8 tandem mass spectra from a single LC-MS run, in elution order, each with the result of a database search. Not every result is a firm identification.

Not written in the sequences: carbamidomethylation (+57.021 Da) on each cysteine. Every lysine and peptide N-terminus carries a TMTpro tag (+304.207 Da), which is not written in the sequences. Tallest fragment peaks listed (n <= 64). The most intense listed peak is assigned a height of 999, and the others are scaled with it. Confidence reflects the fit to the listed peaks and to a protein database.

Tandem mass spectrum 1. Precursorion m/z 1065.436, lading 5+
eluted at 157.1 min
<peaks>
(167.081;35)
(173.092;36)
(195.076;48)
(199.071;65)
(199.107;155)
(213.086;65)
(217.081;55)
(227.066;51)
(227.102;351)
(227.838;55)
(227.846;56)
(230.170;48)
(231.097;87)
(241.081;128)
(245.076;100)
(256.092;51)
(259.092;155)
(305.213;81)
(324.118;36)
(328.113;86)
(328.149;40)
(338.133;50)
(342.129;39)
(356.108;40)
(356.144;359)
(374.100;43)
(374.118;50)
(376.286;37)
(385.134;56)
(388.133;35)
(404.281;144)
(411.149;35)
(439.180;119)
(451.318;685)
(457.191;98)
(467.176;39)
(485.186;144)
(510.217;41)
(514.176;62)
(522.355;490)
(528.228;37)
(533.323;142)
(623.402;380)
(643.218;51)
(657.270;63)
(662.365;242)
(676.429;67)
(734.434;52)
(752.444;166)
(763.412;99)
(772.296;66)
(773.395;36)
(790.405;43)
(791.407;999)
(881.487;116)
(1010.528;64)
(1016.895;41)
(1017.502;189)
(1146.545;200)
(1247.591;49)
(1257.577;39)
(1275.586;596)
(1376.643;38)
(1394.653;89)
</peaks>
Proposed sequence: VEEEPEEEPEETAEDTTEDTEQDEDEEM(+15.99)DVGT(+79.97)DEEEETAK selected as M+2 [55%]; else VEEEPEEEPEET(+79.97)AEDTTEDTEQDEDEEM(+15.99)DVGTDEEEETAK selected as M+2 [10%]; else VEEEPEEEPEETAEDT(+79.97)TEDTEQDEDEEM(+15.99)DVGTDEEEETAK selected as M+2 [10%]; else VEEEPEEEPEETAEDTTEDT(+79.97)EQDEDEEM(+15.99)DVGTDEEEETAK selected as M+2 [10%]
The peaks do not settle the modification site.
Fragment assignments, taking the likeliest candidate:
<peaks>
(167.081;35) <unknown>
(173.092;36) <int. TA>
(195.076;48) <unknown>
(199.071;65) <int. DT-H2O>
(199.107;155) <int. EP-CO>
(213.086;65) <int. ET-H2O>
(217.081;55) <int. DT>
(227.066;51) <int. ED-H2O>
(227.102;351) <int. EP>
(227.838;55) <unknown>
(227.846;56) <unknown>
(230.170;48) <unknown>
(231.097;87) <int. ET>
(241.081;128) <int. EE-H2O>
(245.076;100) <int. ED>
(256.092;51) <unknown>
(259.092;155) <int. EE>
(305.213;81) <tag ion>
(324.118;36) <unknown>
(328.113;86) <unknown>
(328.149;40) <unknown>
(338.133;50) <int. EEP-H2O>
(342.129;39) <unknown>
(356.108;40) <int. EDE-H2O>
(356.144;359) <int. EEP>
(374.100;43) <unknown>
(374.118;50) <int. EDE>
(376.286;37) <a1>
(385.134;56) <unknown>
(388.133;35) <int. EEE>
(404.281;144) <b1>
(411.149;35) <unknown>
(439.180;119) <unknown>
(451.318;685) <y1>
(457.191;98) <int. PEET>
(467.176;39) <unknown>
(485.186;144) <int. EEEP>
(510.217;41) <unknown>
(514.176;62) <unknown>
(522.355;490) <y2>
(528.228;37) <int. PEETA>
(533.323;142) <b2>
(623.402;380) <y3>
(643.218;51) <unknown>
(657.270;63) <int. PEETAE>
(662.365;242) <b3>
(676.429;67) <unknown>
(734.434;52) <y4-H2O>
(752.444;166) <y4>
(763.412;99) <a4>
(772.296;66) <unknown>
(773.395;36) <b4-H2O>
(790.405;43) <unknown>
(791.407;999) <b4>
(881.487;116) <y5>
(1010.528;64) <y6>
(1016.895;41) <unknown>
(1017.502;189) <b6>
(1146.545;200) <b7>
(1247.591;49) <a8>
(1257.577;39) <b8-H2O>
(1275.586;596) <b8>
(1376.643;38) <unknown>
(1394.653;89) <y10-H3PO4>
</peaks>

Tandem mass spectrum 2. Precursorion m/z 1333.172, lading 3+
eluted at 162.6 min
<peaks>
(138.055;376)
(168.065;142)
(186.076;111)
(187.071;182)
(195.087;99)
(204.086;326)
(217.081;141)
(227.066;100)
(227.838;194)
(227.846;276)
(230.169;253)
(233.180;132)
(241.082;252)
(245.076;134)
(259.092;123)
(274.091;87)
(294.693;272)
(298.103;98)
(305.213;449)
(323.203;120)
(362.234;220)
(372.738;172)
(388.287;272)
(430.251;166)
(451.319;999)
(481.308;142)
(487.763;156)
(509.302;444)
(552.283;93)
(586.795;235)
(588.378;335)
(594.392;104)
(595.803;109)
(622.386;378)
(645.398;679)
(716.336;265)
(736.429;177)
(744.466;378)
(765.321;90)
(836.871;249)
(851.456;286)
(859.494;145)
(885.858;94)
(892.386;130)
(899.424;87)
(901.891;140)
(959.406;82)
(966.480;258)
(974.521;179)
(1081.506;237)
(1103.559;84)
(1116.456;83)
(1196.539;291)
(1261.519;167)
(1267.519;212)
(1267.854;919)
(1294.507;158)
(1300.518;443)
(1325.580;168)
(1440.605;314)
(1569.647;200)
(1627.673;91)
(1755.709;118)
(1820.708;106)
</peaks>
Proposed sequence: GFINDDDDEDEGEEDEGS(+79.97)DSGDS(+79.97)EDDVGHK selected as M+1 [65%]; else GFINDDDDEDEGEEDEGS(+79.97)DS(+79.97)GDSEDDVGHK selected as M+1 [35%]
The peaks do not settle the modification site.
Fragment assignments, taking the likeliest candidate:
<peaks>
(138.055;376) <unknown>
(168.065;142) <unknown>
(186.076;111) <unknown>
(187.071;182) <int. EG>
(195.087;99) <int. GH>
(204.086;326) <unknown>
(217.081;141) <int. DE-CO>
(227.066;100) <int. DE-H2O>
(227.838;194) <unknown>
(227.846;276) <unknown>
(230.169;253) <unknown>
(233.180;132) <unknown>
(241.082;252) <int. EE-H2O>
(245.076;134) <int. DE>
(259.092;123) <int. EE>
(274.091;87) <unknown>
(294.693;272) <y2 2+>
(298.103;98) <unknown>
(305.213;449) <tag ion>
(323.203;120) <y3 2+>
(362.234;220) <b1>
(372.738;172) <y4 2+>
(388.287;272) <unknown>
(430.251;166) <y5 2+>
(451.319;999) <y1>
(481.308;142) <a2>
(487.763;156) <y6 2+>
(509.302;444) <b2>
(552.283;93) <y7 2+>
(586.795;235) <y8-H3PO4 2+>
(588.378;335) <y2>
(594.392;104) <a3>
(595.803;109) <unknown>
(622.386;378) <b3>
(645.398;679) <y3>
(716.336;265) <y11-H3PO4 2+>
(736.429;177) <b4>
(744.466;378) <y4>
(765.321;90) <y11 2+>
(836.871;249) <unknown>
(851.456;286) <b5>
(859.494;145) <y5>
(885.858;94) <y14-H3PO4 2+>
(892.386;130) <unknown>
(899.424;87) <unknown>
(901.891;140) <unknown>
(959.406;82) <unknown>
(966.480;258) <b6>
(974.521;179) <y6>
(1081.506;237) <b7>
(1103.559;84) <y7>
(1116.456;83) <unknown>
(1196.539;291) <b8>
(1261.519;167) <unknown>
(1267.519;212) <unknown>
(1267.854;919) <unknown>
(1294.507;158) <unknown>
(1300.518;443) <unknown>
(1325.580;168) <b9>
(1440.605;314) <b10>
(1569.647;200) <b11>
(1627.673;91) <unknown>
(1755.709;118) <b13>
(1820.708;106) <unknown>
</peaks>

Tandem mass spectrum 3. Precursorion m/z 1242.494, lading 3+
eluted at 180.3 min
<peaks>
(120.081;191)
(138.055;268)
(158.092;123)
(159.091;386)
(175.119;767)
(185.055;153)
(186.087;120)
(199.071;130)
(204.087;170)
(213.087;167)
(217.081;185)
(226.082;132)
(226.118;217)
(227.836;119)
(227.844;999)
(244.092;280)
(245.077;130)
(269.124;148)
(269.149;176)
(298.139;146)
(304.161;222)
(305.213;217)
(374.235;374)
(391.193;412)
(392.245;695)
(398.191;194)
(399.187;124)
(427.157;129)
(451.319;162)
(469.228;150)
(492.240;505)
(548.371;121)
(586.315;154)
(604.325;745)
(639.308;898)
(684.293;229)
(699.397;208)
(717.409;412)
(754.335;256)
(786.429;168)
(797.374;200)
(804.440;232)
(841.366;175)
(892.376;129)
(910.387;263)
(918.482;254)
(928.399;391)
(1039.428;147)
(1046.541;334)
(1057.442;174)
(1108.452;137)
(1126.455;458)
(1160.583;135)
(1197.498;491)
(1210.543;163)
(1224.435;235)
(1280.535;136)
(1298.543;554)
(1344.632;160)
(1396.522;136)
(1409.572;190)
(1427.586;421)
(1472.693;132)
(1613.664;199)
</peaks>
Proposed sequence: SPDLSNQNS(+79.97)DQANEEWETAS(+79.97)ESSDFTSER selected as M+1 [45%]; else SPDLSNQNS(+79.97)DQAN(+0.98)EEWETAS(+79.97)ESSDFTSER [45%]; else SPDLSNQNS(+79.97)DQANEEWETASES(+79.97)SDFTSER selected as M+1 [5%]
Fragment assignments, taking the likeliest candidate:
<peaks>
(120.081;191) <imm(F)>
(138.055;268) <unknown>
(158.092;123) <y1-NH3>
(159.091;386) <imm(W)>
(175.119;767) <y1>
(185.055;153) <unknown>
(186.087;120) <int. AN>
(199.071;130) <int. ES-H2O>
(204.087;170) <unknown>
(213.087;167) <int. PD>
(217.081;185) <int. ES>
(226.082;132) <unknown>
(226.118;217) <unknown>
(227.836;119) <unknown>
(227.844;999) <unknown>
(244.092;280) <int. DQ>
(245.077;130) <unknown>
(269.124;148) <unknown>
(269.149;176) <unknown>
(298.139;146) <unknown>
(304.161;222) <y2>
(305.213;217) <tag ion>
(374.235;374) <unknown>
(391.193;412) <y3>
(392.245;695) <b1>
(398.191;194) <unknown>
(399.187;124) <unknown>
(427.157;129) <unknown>
(451.319;162) <unknown>
(469.228;150) <unknown>
(492.240;505) <y4>
(548.371;121) <unknown>
(586.315;154) <b3-H2O>
(604.325;745) <b3>
(639.308;898) <y5>
(684.293;229) <unknown>
(699.397;208) <b4-H2O>
(717.409;412) <b4>
(754.335;256) <y6>
(786.429;168) <b5-H2O>
(797.374;200) <unknown>
(804.440;232) <b5>
(841.366;175) <y7>
(892.376;129) <unknown>
(910.387;263) <y8-H2O>
(918.482;254) <b6>
(928.399;391) <y8>
(1039.428;147) <y9-H2O>
(1046.541;334) <b7>
(1057.442;174) <y9>
(1108.452;137) <unknown>
(1126.455;458) <y10-H3PO4>
(1160.583;135) <b8>
(1197.498;491) <y11-H3PO4>
(1210.543;163) <unknown>
(1224.435;235) <y10>
(1280.535;136) <unknown>
(1298.543;554) <y12-H3PO4>
(1344.632;160) <b10-H3PO4>
(1396.522;136) <y12>
(1409.572;190) <unknown>
(1427.586;421) <y13-H3PO4>
(1472.693;132) <b11-H3PO4>
(1613.664;199) <y14-H3PO4>
</peaks>

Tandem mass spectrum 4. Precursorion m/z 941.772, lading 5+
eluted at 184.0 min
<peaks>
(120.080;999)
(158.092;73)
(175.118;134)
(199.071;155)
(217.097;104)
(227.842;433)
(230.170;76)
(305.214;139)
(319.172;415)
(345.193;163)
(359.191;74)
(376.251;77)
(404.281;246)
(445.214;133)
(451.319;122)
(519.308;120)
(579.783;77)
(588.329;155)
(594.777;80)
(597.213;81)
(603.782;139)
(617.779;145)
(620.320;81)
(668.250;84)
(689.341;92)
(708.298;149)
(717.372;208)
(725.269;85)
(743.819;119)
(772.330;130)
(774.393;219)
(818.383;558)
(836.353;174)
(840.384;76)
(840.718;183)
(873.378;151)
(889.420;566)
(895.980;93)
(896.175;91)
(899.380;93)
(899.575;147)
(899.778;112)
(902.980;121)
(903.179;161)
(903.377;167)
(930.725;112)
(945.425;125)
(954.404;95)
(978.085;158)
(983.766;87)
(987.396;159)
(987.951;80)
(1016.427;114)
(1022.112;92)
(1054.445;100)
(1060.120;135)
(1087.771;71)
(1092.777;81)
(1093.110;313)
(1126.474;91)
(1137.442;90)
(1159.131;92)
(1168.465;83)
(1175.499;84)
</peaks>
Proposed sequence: VDS(+79.97)EGDFS(+79.97)ENDDAAGDFRS(+79.97)GDEEFKGEDELCDSGR [90%]
Fragment assignments:
<peaks>
(120.080;999) <imm(F)>
(158.092;73) <y1-NH3>
(175.118;134) <y1>
(199.071;155) <unknown>
(217.097;104) <unknown>
(227.842;433) <unknown>
(230.170;76) <unknown>
(305.214;139) <tag ion>
(319.172;415) <y3>
(345.193;163) <unknown>
(359.191;74) <unknown>
(376.251;77) <unknown>
(404.281;246) <b1>
(445.214;133) <unknown>
(451.319;122) <unknown>
(519.308;120) <b2>
(579.783;77) <unknown>
(588.329;155) <b3-H3PO4>
(594.777;80) <unknown>
(597.213;81) <unknown>
(603.782;139) <unknown>
(617.779;145) <unknown>
(620.320;81) <unknown>
(668.250;84) <unknown>
(689.341;92) <unknown>
(708.298;149) <unknown>
(717.372;208) <b4-H3PO4>
(725.269;85) <unknown>
(743.819;119) <unknown>
(772.330;130) <unknown>
(774.393;219) <b5-H3PO4>
(818.383;558) <unknown>
(836.353;174) <y7>
(840.384;76) <unknown>
(840.718;183) <unknown>
(873.378;151) <unknown>
(889.420;566) <b6-H3PO4>
(895.980;93) <unknown>
(896.175;91) <unknown>
(899.380;93) <unknown>
(899.575;147) <unknown>
(899.778;112) <unknown>
(902.980;121) <unknown>
(903.179;161) <unknown>
(903.377;167) <unknown>
(930.725;112) <unknown>
(945.425;125) <unknown>
(954.404;95) <unknown>
(978.085;158) <unknown>
(983.766;87) <unknown>
(987.396;159) <b6>
(987.951;80) <y14 2+>
(1016.427;114) <unknown>
(1022.112;92) <unknown>
(1054.445;100) <unknown>
(1060.120;135) <unknown>
(1087.771;71) <unknown>
(1092.777;81) <unknown>
(1093.110;313) <unknown>
(1126.474;91) <unknown>
(1137.442;90) <y10>
(1159.131;92) <unknown>
(1168.465;83) <unknown>
(1175.499;84) <unknown>
</peaks>

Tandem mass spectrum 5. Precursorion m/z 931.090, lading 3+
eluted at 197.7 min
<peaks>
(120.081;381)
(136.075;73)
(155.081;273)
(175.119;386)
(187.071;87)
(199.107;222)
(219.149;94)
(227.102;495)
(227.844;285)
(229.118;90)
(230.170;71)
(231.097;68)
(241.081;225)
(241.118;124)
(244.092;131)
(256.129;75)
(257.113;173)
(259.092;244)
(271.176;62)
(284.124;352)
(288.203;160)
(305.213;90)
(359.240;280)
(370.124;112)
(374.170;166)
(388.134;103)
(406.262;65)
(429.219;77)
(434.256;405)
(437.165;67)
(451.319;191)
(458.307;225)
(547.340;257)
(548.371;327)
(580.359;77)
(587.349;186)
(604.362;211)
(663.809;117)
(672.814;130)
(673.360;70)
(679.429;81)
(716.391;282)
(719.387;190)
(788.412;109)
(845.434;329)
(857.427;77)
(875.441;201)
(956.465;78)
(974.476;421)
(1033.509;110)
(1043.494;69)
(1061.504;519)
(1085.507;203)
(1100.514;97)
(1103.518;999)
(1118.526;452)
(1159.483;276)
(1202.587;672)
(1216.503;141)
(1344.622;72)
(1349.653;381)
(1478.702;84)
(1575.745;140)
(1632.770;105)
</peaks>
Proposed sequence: Q(+0.98)LGDS(+79.97)SGEGPEFVEEEEEVALR [90%]
Fragment assignments:
<peaks>
(120.081;381) <imm(F)>
(136.075;73) <unknown>
(155.081;273) <int. GP>
(175.119;386) <y1>
(187.071;87) <int. GE>
(199.107;222) <int. PE-CO>
(219.149;94) <unknown>
(227.102;495) <int. PE>
(227.844;285) <unknown>
(229.118;90) <int. VE>
(230.170;71) <unknown>
(231.097;68) <int. EE-CO>
(241.081;225) <int. EE-H2O>
(241.118;124) <unknown>
(244.092;131) <int. GEG>
(256.129;75) <unknown>
(257.113;173) <unknown>
(259.092;244) <int. EE>
(271.176;62) <y2-NH3>
(284.124;352) <int. EGP>
(288.203;160) <y2>
(305.213;90) <tag ion>
(359.240;280) <y3>
(370.124;112) <int. EEE-H2O>
(374.170;166) <int. PEF>
(388.134;103) <int. EEE>
(406.262;65) <a1>
(429.219;77) <unknown>
(434.256;405) <b1>
(437.165;67) <unknown>
(451.319;191) <unknown>
(458.307;225) <y4>
(547.340;257) <b2>
(548.371;327) <unknown>
(580.359;77) <unknown>
(587.349;186) <y5>
(604.362;211) <b3>
(663.809;117) <unknown>
(672.814;130) <unknown>
(673.360;70) <unknown>
(679.429;81) <unknown>
(716.391;282) <y6>
(719.387;190) <b4>
(788.412;109) <b5-H3PO4>
(845.434;329) <y7>
(857.427;77) <unknown>
(875.441;201) <b6-H3PO4>
(956.465;78) <y8-H2O>
(974.476;421) <y8>
(1033.509;110) <unknown>
(1043.494;69) <unknown>
(1061.504;519) <b8-H3PO4>
(1085.507;203) <y9-H2O>
(1100.514;97) <unknown>
(1103.518;999) <y9>
(1118.526;452) <b9-H3PO4>
(1159.483;276) <b8>
(1202.587;672) <y10>
(1216.503;141) <b9>
(1344.622;72) <b11-H3PO4>
(1349.653;381) <y11>
(1478.702;84) <y12>
(1575.745;140) <y13>
(1632.770;105) <y14>
</peaks>

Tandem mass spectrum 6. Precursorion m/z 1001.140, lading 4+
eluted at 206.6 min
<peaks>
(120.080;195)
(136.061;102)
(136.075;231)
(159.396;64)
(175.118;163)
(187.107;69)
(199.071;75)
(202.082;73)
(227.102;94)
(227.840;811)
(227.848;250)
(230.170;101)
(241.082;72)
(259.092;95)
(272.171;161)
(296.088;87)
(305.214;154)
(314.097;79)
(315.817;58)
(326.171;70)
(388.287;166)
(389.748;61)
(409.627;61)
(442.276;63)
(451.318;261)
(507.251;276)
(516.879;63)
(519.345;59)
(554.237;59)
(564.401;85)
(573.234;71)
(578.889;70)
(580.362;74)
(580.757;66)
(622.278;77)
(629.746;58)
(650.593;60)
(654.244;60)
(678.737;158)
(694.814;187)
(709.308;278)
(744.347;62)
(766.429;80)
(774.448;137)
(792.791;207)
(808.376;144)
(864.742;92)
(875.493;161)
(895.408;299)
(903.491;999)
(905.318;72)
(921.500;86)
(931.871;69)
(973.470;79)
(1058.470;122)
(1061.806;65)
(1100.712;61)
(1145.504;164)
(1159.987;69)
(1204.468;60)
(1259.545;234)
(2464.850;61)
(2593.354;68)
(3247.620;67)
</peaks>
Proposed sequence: RSS(+79.97)S(+79.97)EDDDLDVES(+79.97)DFDDASINSYSVSDGSTSR [25%]; else RS(+79.97)SS(+79.97)EDDDLDVES(+79.97)DFDDASINSYSVSDGSTSR [20%]; else RS(+79.97)S(+79.97)SEDDDLDVES(+79.97)DFDDASINSYSVSDGSTSR [20%]; else RS(+79.97)S(+79.97)SEDDDLDVESDFDDAS(+79.97)INSYSVSDGSTSR [15%]
The peaks do not settle the modification site.
Fragment assignments, taking the likeliest candidate:
<peaks>
(120.080;195) <imm(F)>
(136.061;102) <unknown>
(136.075;231) <imm(Y)>
(159.396;64) <unknown>
(175.118;163) <y1>
(187.107;69) <unknown>
(199.071;75) <unknown>
(202.082;73) <unknown>
(227.102;94) <unknown>
(227.840;811) <unknown>
(227.848;250) <unknown>
(230.170;101) <unknown>
(241.082;72) <unknown>
(259.092;95) <unknown>
(272.171;161) <unknown>
(296.088;87) <unknown>
(305.214;154) <tag ion>
(314.097;79) <unknown>
(315.817;58) <unknown>
(326.171;70) <unknown>
(388.287;166) <unknown>
(389.748;61) <unknown>
(409.627;61) <unknown>
(442.276;63) <unknown>
(451.318;261) <unknown>
(507.251;276) <y5>
(516.879;63) <unknown>
(519.345;59) <unknown>
(554.237;59) <unknown>
(564.401;85) <unknown>
(573.234;71) <unknown>
(578.889;70) <unknown>
(580.362;74) <unknown>
(580.757;66) <unknown>
(622.278;77) <y6>
(629.746;58) <b8-H3PO4 2+>
(650.593;60) <unknown>
(654.244;60) <unknown>
(678.737;158) <b8 2+>
(694.814;187) <unknown>
(709.308;278) <y7>
(744.347;62) <unknown>
(766.429;80) <unknown>
(774.448;137) <unknown>
(792.791;207) <b10 2+>
(808.376;144) <y8>
(864.742;92) <unknown>
(875.493;161) <unknown>
(895.408;299) <y9>
(903.491;999) <unknown>
(905.318;72) <unknown>
(921.500;86) <unknown>
(931.871;69) <unknown>
(973.470;79) <unknown>
(1058.470;122) <y10>
(1061.806;65) <unknown>
(1100.712;61) <unknown>
(1145.504;164) <y11>
(1159.987;69) <unknown>
(1204.468;60) <unknown>
(1259.545;234) <y12>
(2464.850;61) <unknown>
(2593.354;68) <unknown>
(3247.620;67) <unknown>
</peaks>

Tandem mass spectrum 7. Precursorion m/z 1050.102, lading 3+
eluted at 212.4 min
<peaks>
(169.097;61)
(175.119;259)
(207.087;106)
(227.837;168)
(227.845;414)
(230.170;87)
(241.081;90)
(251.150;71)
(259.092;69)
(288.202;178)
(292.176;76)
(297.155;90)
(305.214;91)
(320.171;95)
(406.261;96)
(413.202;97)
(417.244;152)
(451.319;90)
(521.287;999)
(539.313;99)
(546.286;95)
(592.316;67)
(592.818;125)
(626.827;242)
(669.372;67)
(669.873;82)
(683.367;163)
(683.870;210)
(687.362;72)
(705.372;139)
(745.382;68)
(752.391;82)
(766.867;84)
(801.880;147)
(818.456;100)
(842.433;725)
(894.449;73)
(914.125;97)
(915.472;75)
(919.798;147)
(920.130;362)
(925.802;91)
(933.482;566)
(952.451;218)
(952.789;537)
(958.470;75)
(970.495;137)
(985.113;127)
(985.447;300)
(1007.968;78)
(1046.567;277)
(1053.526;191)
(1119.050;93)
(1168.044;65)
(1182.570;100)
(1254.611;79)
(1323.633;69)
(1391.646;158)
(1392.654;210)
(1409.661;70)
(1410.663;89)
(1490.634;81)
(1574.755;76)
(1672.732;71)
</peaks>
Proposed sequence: TDPSLDLHS(+79.97)LS(+79.97)S(+79.97)AET(+79.97)QPAQEELR [99%]
Fragment assignments:
<peaks>
(169.097;61) <int. PA>
(175.119;259) <y1>
(207.087;106) <unknown>
(227.837;168) <unknown>
(227.845;414) <unknown>
(230.170;87) <unknown>
(241.081;90) <int. EE-H2O>
(251.150;71) <int. LH>
(259.092;69) <int. EE>
(288.202;178) <y2>
(292.176;76) <unknown>
(297.155;90) <int. QPA>
(305.214;91) <tag ion>
(320.171;95) <unknown>
(406.261;96) <b1>
(413.202;97) <int. DPSL>
(417.244;152) <y3>
(451.319;90) <unknown>
(521.287;999) <b2>
(539.313;99) <unknown>
(546.286;95) <y4>
(592.316;67) <b8 2+>
(592.818;125) <unknown>
(626.827;242) <b9-H3PO4 2+>
(669.372;67) <unknown>
(669.873;82) <unknown>
(683.367;163) <b10-H3PO4 2+>
(683.870;210) <b10-H3PO4 2+ iso1>
(687.362;72) <b4-H2O>
(705.372;139) <b4>
(745.382;68) <y6>
(752.391;82) <unknown>
(766.867;84) <b11-H3PO4 2+>
(801.880;147) <unknown>
(818.456;100) <b5>
(842.433;725) <y7>
(894.449;73) <unknown>
(914.125;97) <unknown>
(915.472;75) <b6-H2O>
(919.798;147) <unknown>
(920.130;362) <unknown>
(925.802;91) <unknown>
(933.482;566) <b6>
(952.451;218) <unknown>
(952.789;537) <unknown>
(958.470;75) <unknown>
(970.495;137) <y8>
(985.113;127) <unknown>
(985.447;300) <unknown>
(1007.968;78) <unknown>
(1046.567;277) <b7>
(1053.526;191) <y9-H3PO4>
(1119.050;93) <unknown>
(1168.044;65) <unknown>
(1182.570;100) <y10-H3PO4>
(1254.611;79) <unknown>
(1323.633;69) <unknown>
(1391.646;158) <unknown>
(1392.654;210) <unknown>
(1409.661;70) <unknown>
(1410.663;89) <unknown>
(1490.634;81) <unknown>
(1574.755;76) <unknown>
(1672.732;71) <unknown>
</peaks>

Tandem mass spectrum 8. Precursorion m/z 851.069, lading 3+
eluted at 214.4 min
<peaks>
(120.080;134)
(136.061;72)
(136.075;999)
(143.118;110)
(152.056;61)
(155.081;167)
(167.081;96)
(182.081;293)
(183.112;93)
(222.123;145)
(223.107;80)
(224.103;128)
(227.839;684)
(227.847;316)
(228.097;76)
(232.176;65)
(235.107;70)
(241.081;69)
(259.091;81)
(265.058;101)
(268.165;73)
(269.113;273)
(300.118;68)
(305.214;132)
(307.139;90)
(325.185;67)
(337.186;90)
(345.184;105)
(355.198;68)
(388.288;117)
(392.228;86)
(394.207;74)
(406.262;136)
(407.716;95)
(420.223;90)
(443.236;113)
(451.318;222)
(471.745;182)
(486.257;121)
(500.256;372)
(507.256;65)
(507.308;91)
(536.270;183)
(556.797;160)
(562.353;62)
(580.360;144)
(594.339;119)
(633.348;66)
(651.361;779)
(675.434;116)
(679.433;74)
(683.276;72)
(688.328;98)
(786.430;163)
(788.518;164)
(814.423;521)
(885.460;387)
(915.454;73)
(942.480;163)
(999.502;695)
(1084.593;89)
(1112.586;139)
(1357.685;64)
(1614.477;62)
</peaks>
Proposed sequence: TTSGYAGGLSSAYGGLTS(+79.97)PGLSY [70%]; else TTSGYAGGLSSAYGGLT(+79.97)SPGLSY [15%]; else TTSGYAGGLSSAY(+79.97)GGLTSPGLSY [10%]
The peaks do not settle the modification site.
Fragment assignments, taking the likeliest candidate:
<peaks>
(120.080;134) <unknown>
(136.061;72) <unknown>
(136.075;999) <imm(Y)>
(143.118;110) <unknown>
(152.056;61) <unknown>
(155.081;167) <int. PG>
(167.081;96) <unknown>
(182.081;293) <y1>
(183.112;93) <unknown>
(222.123;145) <unknown>
(223.107;80) <unknown>
(224.103;128) <unknown>
(227.839;684) <unknown>
(227.847;316) <unknown>
(228.097;76) <unknown>
(232.176;65) <unknown>
(235.107;70) <int. YA>
(241.081;69) <unknown>
(259.091;81) <unknown>
(265.058;101) <int. S(+79.97)P>
(268.165;73) <int. PGL>
(269.113;273) <y2>
(300.118;68) <unknown>
(305.214;132) <tag ion>
(307.139;90) <unknown>
(325.185;67) <unknown>
(337.186;90) <unknown>
(345.184;105) <unknown>
(355.198;68) <int. PGLS>
(388.288;117) <unknown>
(392.228;86) <unknown>
(394.207;74) <unknown>
(406.262;136) <b1>
(407.716;95) <unknown>
(420.223;90) <unknown>
(443.236;113) <unknown>
(451.318;222) <unknown>
(471.745;182) <unknown>
(486.257;121) <unknown>
(500.256;372) <unknown>
(507.256;65) <unknown>
(507.308;91) <b2>
(536.270;183) <y5>
(556.797;160) <unknown>
(562.353;62) <unknown>
(580.360;144) <unknown>
(594.339;119) <b3>
(633.348;66) <b4-H2O>
(651.361;779) <b4>
(675.434;116) <unknown>
(679.433;74) <unknown>
(683.276;72) <unknown>
(688.328;98) <unknown>
(786.430;163) <a5>
(788.518;164) <unknown>
(814.423;521) <b5>
(885.460;387) <b6>
(915.454;73) <unknown>
(942.480;163) <b7>
(999.502;695) <b8>
(1084.593;89) <a9>
(1112.586;139) <b9>
(1357.685;64) <b12>
(1614.477;62) <unknown>
</peaks>

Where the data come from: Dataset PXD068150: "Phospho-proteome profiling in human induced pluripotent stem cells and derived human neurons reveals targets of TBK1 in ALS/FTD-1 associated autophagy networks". The material is from Homo sapiens. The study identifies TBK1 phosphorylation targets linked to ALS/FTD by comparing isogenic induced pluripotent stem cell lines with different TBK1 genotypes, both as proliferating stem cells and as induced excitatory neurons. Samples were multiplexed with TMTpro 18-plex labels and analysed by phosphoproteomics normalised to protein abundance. Recorded for this sample: method: TMTpro 18-plex, Orbitrap HCD MS2. Digestion protease: trypsin. Frag. method: HCD.